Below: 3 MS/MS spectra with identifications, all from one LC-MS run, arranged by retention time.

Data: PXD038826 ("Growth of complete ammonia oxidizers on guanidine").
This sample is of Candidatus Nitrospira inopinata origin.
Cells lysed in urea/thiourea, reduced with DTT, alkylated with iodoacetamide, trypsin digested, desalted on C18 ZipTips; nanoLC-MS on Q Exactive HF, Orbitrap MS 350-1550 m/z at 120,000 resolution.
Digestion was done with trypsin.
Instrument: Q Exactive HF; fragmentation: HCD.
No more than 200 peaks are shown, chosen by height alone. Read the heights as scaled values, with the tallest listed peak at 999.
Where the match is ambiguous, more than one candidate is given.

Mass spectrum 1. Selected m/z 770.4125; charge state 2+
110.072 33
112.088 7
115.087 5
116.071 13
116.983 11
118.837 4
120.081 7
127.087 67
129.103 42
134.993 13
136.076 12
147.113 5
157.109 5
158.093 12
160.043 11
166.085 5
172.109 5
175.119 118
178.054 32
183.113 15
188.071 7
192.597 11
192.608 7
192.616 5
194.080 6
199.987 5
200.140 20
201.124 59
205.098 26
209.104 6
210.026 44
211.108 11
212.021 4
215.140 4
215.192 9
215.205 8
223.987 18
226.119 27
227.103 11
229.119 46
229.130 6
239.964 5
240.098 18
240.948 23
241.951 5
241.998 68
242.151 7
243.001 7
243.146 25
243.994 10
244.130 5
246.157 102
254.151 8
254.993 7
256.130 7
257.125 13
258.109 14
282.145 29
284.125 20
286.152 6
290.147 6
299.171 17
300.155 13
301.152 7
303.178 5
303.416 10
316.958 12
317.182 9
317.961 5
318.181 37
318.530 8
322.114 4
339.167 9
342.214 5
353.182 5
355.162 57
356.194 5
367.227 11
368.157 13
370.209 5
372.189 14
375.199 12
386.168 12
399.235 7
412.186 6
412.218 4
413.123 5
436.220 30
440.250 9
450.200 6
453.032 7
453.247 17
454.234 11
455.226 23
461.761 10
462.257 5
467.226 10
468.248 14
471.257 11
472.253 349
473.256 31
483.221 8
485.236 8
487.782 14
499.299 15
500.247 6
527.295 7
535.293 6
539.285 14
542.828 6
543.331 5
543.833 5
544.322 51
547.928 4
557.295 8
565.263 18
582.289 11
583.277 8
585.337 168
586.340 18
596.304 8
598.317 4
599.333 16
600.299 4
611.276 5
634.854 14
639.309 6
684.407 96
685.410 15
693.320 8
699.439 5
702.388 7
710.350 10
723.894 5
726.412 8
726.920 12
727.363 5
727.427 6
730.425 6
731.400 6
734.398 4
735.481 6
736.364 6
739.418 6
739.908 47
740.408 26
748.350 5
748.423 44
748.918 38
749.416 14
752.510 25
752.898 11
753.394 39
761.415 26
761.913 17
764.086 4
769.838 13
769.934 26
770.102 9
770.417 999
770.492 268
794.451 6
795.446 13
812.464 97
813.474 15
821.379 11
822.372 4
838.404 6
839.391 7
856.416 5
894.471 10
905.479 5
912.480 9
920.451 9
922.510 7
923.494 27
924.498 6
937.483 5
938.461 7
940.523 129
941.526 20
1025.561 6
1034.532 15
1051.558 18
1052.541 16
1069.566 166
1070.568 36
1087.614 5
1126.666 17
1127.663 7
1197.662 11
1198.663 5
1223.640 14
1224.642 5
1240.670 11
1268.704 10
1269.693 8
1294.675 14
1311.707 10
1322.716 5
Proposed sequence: EVAK(+43.01)EQQVLPEAR - 0.90
Calculated mass: 1538.8053 Da; Share of listed intensity explained: 59%; Bonds covered: 11 of 12; Observed mass: 1538.810 Da; Residues whose order the peaks leave open: E1-V2
Peaks accounted for: 175.119 -> y1, 246.157 -> y2, 375.199 -> y3, 472.253 -> y4, 585.337 -> y5, 684.407 -> y6, 812.464 -> y7, 940.523 -> y8, 1069.566 -> y9, 1240.670 -> y10, 1311.707 -> y11, 229.119 -> b2, 300.155 -> b3, 471.257 -> b4, 600.299 -> b5, 856.416 -> b7, 1294.675 -> b11, 157.109 -> y1-H2O, 158.093 -> y1-NH3, 229.130 -> y2-NH3, 455.226 -> y4-NH3, 794.451 -> y7-H2O, 922.510 -> y8-H2O, 923.494 -> y8-NH3, 461.761 -> y8-H2O^2, 1052.541 -> y9-NH3, 1223.640 -> y10-NH3, 211.108 -> b2-H2O, 282.145 -> b3-H2O, 453.247 -> b4-H2O, 454.234 -> b4-NH3, 582.289 -> b5-H2O, 583.277 -> b5-NH3, 710.350 -> b6-H2O, 838.404 -> b7-H2O, 839.391 -> b7-NH3, 937.483 -> b8-H2O, 938.461 -> b8-NH3, 201.124 -> a2, 770.417 -> precursor^2, 227.103 -> int. PE, 240.098 -> int. EQ-H2O, 243.146 -> int. AK(+43.01), 257.125 -> int. QQ, 258.109 -> int. EQ, 301.152 -> int. K(+43.01)E, 342.214 -> int. VAK(+43.01), 356.194 -> int. QQV, 368.157 -> int. EQQ-H2O, 372.189 -> int. AK(+43.01)E, 386.168 -> int. EQQ, 485.236 -> int. EQQV, 500.247 -> int. AK(+43.01)EQ, 112.088 -> immonium R-NH3, 473.256 -> y4 13C, 586.340 -> y5 13C, 685.410 -> y6 13C, 813.474 -> y7 13C, 924.498 -> y8-NH3 13C, 941.526 -> y8 13C, 1070.568 -> y9 13C, 1224.642 -> y10-NH3 13C

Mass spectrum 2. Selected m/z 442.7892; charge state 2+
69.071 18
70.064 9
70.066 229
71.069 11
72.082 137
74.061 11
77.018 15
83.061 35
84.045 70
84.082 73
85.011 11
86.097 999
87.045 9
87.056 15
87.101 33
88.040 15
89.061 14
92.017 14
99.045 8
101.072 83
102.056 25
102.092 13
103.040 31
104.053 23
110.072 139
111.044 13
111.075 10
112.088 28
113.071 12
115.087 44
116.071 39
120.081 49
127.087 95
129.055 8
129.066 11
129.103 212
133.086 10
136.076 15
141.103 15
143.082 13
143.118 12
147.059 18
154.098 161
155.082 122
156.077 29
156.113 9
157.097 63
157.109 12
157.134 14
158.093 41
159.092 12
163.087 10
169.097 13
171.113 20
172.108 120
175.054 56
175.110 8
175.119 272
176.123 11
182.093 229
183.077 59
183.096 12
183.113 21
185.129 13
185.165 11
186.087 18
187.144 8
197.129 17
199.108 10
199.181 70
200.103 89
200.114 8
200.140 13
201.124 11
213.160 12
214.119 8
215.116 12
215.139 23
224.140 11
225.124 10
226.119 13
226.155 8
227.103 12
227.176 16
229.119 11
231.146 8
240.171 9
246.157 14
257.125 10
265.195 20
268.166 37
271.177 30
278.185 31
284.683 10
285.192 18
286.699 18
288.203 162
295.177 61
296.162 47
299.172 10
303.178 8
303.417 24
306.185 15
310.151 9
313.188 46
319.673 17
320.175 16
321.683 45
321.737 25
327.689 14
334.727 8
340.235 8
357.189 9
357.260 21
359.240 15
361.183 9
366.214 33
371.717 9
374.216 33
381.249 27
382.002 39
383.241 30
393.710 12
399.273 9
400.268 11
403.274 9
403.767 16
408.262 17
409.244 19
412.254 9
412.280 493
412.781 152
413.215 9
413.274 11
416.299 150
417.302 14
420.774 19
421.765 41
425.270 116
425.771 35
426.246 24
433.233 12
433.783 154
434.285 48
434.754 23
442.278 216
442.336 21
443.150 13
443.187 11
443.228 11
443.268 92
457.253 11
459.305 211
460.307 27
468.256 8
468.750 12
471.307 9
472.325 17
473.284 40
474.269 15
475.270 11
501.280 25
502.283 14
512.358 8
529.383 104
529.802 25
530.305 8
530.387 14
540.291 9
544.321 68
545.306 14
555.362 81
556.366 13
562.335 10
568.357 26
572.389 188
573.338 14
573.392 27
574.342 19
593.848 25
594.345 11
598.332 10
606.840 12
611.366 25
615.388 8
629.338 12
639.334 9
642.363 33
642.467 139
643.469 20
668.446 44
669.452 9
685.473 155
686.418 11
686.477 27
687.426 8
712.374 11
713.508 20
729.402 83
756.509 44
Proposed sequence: QALIK(+43.01)LR - 0.90
Calculated mass: 883.5603 Da; Share of listed intensity explained: 42%; Bonds covered: 6 of 6; Observed mass: 883.564 Da; Residues whose order the peaks leave open: none
Peaks accounted for: 175.119 -> y1, 288.203 -> y2, 459.305 -> y3, 572.389 -> y4, 286.699 -> y4^2, 685.473 -> y5, 756.509 -> y6, 200.103 -> b2, 313.188 -> b3, 157.109 -> y1-H2O, 158.093 -> y1-NH3, 271.177 -> y2-NH3, 555.362 -> y4-NH3, 278.185 -> y4-NH3^2, 668.446 -> y5-NH3, 334.727 -> y5-NH3^2, 182.093 -> b2-H2O, 183.077 -> b2-NH3, 295.177 -> b3-H2O, 296.162 -> b3-NH3, 408.262 -> b4-H2O, 409.244 -> b4-NH3, 101.072 -> a1, 172.108 -> a2, 285.192 -> a3, 433.783 -> precursor-H2O^2, 157.134 -> int. AL-CO, 185.129 -> int. AL, 199.181 -> int. LI-CO, 227.176 -> int. LI, 84.045 -> immonium Q-NH3, 86.097 -> immonium L/I, 112.088 -> immonium R-NH3, 87.101 -> immonium L/I 13C, 176.123 -> y1 13C, 183.096 -> b2-H2O 13C, 434.285 -> precursor-H2O^2 13C, 460.307 -> y3 13C, 556.366 -> y4-NH3 13C, 573.392 -> y4 13C, 669.452 -> y5-NH3 13C, 686.477 -> y5 13C

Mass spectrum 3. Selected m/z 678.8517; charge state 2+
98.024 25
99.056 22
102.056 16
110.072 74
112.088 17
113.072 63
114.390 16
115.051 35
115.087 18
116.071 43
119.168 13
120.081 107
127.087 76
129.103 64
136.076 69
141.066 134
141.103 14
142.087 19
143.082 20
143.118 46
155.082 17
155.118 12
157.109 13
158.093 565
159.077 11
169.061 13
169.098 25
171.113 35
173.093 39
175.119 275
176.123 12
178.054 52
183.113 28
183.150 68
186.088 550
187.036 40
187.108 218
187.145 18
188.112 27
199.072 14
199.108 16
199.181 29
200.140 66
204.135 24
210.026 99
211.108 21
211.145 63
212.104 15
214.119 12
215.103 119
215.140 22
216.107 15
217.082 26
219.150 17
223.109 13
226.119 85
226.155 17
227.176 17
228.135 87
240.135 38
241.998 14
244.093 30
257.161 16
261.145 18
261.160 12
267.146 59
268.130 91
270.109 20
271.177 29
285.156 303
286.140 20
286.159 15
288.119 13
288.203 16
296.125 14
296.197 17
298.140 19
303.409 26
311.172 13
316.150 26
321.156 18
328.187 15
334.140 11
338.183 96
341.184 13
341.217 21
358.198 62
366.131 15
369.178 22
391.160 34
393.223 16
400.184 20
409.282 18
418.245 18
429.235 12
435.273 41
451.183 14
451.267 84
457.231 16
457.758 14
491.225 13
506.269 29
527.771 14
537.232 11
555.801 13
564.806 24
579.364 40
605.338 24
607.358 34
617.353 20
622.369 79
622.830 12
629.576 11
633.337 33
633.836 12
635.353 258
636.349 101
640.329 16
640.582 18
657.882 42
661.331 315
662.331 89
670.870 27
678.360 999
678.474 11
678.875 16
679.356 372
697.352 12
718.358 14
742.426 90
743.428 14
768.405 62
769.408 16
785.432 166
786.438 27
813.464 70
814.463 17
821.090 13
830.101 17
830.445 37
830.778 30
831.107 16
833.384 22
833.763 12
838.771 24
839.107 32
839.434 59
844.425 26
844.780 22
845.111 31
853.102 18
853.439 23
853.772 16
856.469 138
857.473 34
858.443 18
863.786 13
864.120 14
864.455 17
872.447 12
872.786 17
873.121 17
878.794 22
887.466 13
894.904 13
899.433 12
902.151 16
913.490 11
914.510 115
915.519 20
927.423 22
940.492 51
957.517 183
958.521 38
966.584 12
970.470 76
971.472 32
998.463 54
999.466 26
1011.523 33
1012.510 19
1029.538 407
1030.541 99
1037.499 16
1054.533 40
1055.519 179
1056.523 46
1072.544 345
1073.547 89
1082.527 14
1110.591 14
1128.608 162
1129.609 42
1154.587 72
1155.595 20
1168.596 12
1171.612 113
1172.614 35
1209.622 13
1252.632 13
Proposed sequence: NAVDTAYK(+43.01)LYR - 0.90
Calculated mass: 1355.6834 Da; Share of listed intensity explained: 41%; Bonds covered: 9 of 10; Observed mass: 1355.689 Da; Residues whose order the peaks leave open: N1-A2
Peaks accounted for: 175.119 -> y1, 338.183 -> y2, 451.267 -> y3, 622.369 -> y4, 785.432 -> y5, 393.223 -> y5^2, 856.469 -> y6, 957.517 -> y7, 1072.544 -> y8, 1171.612 -> y9, 186.088 -> b2, 285.156 -> b3, 400.184 -> b4, 157.109 -> y1-H2O, 321.156 -> y2-NH3, 605.338 -> y4-NH3, 768.405 -> y5-NH3, 940.492 -> y7-NH3, 1054.533 -> y8-H2O, 1055.519 -> y8-NH3, 527.771 -> y8-H2O^2, 1154.587 -> y9-NH3, 169.061 -> b2-NH3, 267.146 -> b3-H2O, 268.130 -> b3-NH3, 158.093 -> a2, 257.161 -> a3, 143.118 -> int. AV-CO, 155.082 -> int. TA-H2O, 171.113 -> int. AV, 173.093 -> int. TA, 187.108 -> int. VD-CO, 199.072 -> int. DT-H2O, 215.103 -> int. VD, 217.082 -> int. DT, 270.109 -> int. DTA-H2O, 286.140 -> int. AVD, 288.119 -> int. DTA, 298.140 -> int. VDT-H2O, 316.150 -> int. VDT, 451.183 -> int. DTAY, 112.088 -> immonium R-NH3, 136.076 -> immonium Y, 176.123 -> y1 13C, 188.112 -> int. VD-CO 13C, 216.107 -> int. VD 13C, 286.159 -> b3 13C, 769.408 -> y5-NH3 13C, 786.438 -> y5 13C, 857.473 -> y6 13C, 958.521 -> y7 13C, 1056.523 -> y8-NH3 13C, 1073.547 -> y8 13C, 1155.595 -> y9-NH3 13C, 1172.614 -> y9 13C